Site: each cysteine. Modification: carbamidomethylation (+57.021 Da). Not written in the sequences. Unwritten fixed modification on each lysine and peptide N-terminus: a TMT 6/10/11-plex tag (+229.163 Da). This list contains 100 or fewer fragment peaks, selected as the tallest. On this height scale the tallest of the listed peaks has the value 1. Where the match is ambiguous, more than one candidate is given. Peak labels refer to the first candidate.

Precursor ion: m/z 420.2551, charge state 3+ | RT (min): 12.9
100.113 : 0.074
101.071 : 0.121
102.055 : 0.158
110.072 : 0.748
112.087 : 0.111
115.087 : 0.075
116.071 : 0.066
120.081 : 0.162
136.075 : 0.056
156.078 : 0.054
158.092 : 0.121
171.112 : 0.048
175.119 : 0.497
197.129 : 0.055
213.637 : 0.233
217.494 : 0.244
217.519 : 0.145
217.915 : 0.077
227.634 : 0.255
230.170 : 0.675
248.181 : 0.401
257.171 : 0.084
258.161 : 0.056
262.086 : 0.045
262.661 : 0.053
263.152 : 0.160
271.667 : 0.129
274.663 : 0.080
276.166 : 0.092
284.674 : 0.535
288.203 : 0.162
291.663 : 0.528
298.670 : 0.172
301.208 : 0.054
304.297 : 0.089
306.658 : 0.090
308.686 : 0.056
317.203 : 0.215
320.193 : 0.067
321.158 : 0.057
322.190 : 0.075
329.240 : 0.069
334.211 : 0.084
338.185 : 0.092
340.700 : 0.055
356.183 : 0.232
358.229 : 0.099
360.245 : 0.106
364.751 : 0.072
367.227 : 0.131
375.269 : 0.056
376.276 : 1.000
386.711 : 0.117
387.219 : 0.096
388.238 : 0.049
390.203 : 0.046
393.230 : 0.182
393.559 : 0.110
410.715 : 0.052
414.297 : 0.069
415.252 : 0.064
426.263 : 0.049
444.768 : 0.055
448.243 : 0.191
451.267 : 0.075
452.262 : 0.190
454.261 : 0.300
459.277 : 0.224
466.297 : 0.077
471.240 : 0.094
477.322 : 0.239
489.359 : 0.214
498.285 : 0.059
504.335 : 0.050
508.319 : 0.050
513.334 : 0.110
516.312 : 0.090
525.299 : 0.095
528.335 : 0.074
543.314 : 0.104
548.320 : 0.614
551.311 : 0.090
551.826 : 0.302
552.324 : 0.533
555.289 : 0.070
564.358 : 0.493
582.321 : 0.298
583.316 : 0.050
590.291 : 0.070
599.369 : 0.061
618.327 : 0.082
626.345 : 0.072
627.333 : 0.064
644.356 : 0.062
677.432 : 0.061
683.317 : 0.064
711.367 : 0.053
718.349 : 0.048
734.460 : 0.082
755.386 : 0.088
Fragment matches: [(110.072, "H immonium"), (227.634, "b2++"), (230.170, "whole tag"), (263.152, "b3++"), (291.663, "b4++"), (317.203, "b1"), (376.276, "y1"), (426.263, "a2"), (454.261, "b2"), (477.322, "y2"), (525.299, "b3"), (564.358, "y3"), (582.321, "b4"), (677.432, "y4"), (734.460, "y5")]
Best candidate: SHAGLSTK (firm, 99%)
PTMs: only the fixed ones
Formula: C49[13C]8H97N13[15N]2O16
Calculated monoisotopic mass: 1257.7447 Da
Share of listed intensity explained: 33%

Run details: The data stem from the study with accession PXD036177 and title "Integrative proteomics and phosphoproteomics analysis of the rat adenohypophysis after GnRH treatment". The sample was taken from Rattus norvegicus. Sample conditions: material: adenohypophysis; multiplexed conditions: negative control and GnRH (gonadorelin) treated. The digesting enzyme was trypsin. Mass spectrometer: Q Exactive HF. Fragmentation method: HCD.